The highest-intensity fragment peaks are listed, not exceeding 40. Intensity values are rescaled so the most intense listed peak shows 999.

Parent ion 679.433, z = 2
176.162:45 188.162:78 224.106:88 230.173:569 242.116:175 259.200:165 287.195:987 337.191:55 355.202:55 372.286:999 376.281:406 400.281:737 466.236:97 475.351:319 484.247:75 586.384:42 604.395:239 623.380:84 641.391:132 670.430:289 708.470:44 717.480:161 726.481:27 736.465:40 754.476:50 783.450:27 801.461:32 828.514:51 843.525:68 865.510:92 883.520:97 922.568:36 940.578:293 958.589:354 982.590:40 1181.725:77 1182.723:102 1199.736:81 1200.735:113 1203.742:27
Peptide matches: {"(tmt)-GIP(ox)QIEVK(tmt)": 0.75}
Observed mass: 1356.851 Da
Peak annotations: 376.281: y1; 475.351: y2; 604.395: y3; 717.480: y4; 958.589: y6; 287.195: b1; 400.281: b2; 641.391: b4; 754.476: b5; 883.520: b6; 982.590: b7; 586.384: y3-H2O; 828.514: y5-NH3; 940.578: y6-H2O; 623.380: b4-H2O; 736.465: b5-H2O; 865.510: b6-H2O; 259.200: a1; 372.286: a2; 726.481: a5; 670.430: p-H2O++; 242.116: P(ox)Q internal; 355.202: IP(ox)Q internal; 484.247: P(ox)QIE internal; 230.173: tag ion

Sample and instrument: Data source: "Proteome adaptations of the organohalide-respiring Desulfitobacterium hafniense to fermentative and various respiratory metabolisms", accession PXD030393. Source species: Desulfitobacterium hafniense DCB-2. Experimental condition: strain: DCB-2; material: cells; extract: OFF-Gel peptide fraction; fraction: 07. Digestion: trypsin. Fragmentation: HCD; instrument: Orbitrap Fusion Lumos.